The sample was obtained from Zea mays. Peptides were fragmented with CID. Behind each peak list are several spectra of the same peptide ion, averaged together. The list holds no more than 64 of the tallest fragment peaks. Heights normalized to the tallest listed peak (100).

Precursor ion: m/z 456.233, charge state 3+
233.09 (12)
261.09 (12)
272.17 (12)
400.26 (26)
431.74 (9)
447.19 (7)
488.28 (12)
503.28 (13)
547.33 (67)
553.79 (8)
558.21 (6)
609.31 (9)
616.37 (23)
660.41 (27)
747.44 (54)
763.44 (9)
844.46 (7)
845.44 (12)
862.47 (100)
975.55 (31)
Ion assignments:
ion	m/z
y2	272.17
y3	400.26
y4	547.33
y5	660.41
y6	747.44
y7	862.47
y7^2	431.74
y8	975.55
y8^2	488.28
y9^2	553.79
b2	261.09
y7-18	844.46
y7-17	845.44
y10-18^2	609.31
a2	233.09
int MIDS	447.19
Top candidate: MEMIDSLFKPR
Match probability: 99%
Formula: C60H99N15O17S2
Monoisotopic mass: 1365.6785 Da
Matched intensity: 89%
Bonds covered: 8 of 10
Residues whose order the peaks leave open: M1-E2, P10-R11